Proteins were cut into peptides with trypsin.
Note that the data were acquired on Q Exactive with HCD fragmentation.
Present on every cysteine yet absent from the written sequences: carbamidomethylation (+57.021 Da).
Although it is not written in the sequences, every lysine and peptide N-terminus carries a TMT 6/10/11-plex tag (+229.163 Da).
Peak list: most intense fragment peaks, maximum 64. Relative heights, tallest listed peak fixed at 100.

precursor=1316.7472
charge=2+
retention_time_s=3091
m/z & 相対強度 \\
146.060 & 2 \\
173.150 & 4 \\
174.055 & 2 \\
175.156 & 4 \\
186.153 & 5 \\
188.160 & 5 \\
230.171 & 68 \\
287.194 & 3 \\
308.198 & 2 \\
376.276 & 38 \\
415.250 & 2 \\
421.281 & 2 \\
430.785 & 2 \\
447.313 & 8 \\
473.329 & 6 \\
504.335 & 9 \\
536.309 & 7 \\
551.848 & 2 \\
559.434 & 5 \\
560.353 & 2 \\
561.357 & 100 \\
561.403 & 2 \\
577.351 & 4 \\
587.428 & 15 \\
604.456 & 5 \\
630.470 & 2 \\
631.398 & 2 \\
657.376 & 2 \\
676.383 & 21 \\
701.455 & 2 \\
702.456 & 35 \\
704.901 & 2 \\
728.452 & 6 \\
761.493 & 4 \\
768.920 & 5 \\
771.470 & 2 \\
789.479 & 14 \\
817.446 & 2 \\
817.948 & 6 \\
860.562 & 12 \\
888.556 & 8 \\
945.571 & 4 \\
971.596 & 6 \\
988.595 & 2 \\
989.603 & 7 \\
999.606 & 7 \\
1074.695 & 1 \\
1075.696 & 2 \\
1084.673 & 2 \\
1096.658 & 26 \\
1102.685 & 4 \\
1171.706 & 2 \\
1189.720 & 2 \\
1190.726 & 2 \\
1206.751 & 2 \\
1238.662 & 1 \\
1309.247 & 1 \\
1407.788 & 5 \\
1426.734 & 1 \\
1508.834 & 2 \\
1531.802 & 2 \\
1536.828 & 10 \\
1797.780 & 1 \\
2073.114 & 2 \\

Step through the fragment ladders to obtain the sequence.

Precursor m/z = 1316.7472, charge = 2+, neutral mass = 2631.480 Da.

y ladder as read from the C-terminus, with water plus a proton (19.018) as the base:
y1 376.276: +357.258 = K(+229.16)
y2 447.313: +71.037 = A
y3 504.335: +57.022 = G
y4 561.357: +57.022 = G
y5 676.383: +115.026 = D
y 999.606: +323.223 = an unresolved gap
y 1096.658: +97.052 = P
What is left from the last y ion to MH+: 1535.83 = an unresolved gap

b series (read from the N-terminus; start 1.007, a proton):
b1 587.428: +586.421 = K(+229.16) with the terminal +229.16
b2 702.456: +115.028 = D
b4 888.556: +186.100 = a gap that could be S + V
b5 989.603: +101.047 = T
b6 1102.685: +113.082 = L/I
b7 1189.720: +87.035 = S
b 1407.788: +218.068 = a gap that could be A + M(+15.99), or M + S
b 1536.828: +129.040 = E

What the steps support is KD[gap 186.100]TLS[gap 218.068]EP[gap 323.223]DGGAK; they leave the rest open. L = Leu or Ile.

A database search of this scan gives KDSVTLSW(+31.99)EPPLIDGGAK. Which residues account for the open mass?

186.100: SV, 186.100 by calculation
218.068: W(+31.99), 218.069 by calculation
323.223: PLI, 323.221 by calculation
Total: 2631.473 Da calculated, 2631.480 Da from the precursor.

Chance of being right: 0.90
Assigned peaks:
230.171: cleaved tag
308.198: internal PPL
376.276: y1
421.281: internal PPLI
447.313: y2
504.335: y3
536.309: internal PPLID
559.434: a1
561.357: y4
587.428: b1
676.383: y5
702.456: b2
761.493: a3
768.920: b9++
771.470: b3-H2O
817.446: b10++
860.562: a4
888.556: b4
971.596: b5-H2O
989.603: b5
999.606: y8
1074.695: a6
1075.696: a6 isotope
1084.673: b6-H2O
1096.658: y9
1102.685: b6
1171.706: b7-H2O
1189.720: b7
1190.726: b7 isotope
1407.788: b8
1426.734: y11-NH3
1508.834: a9
1536.828: b9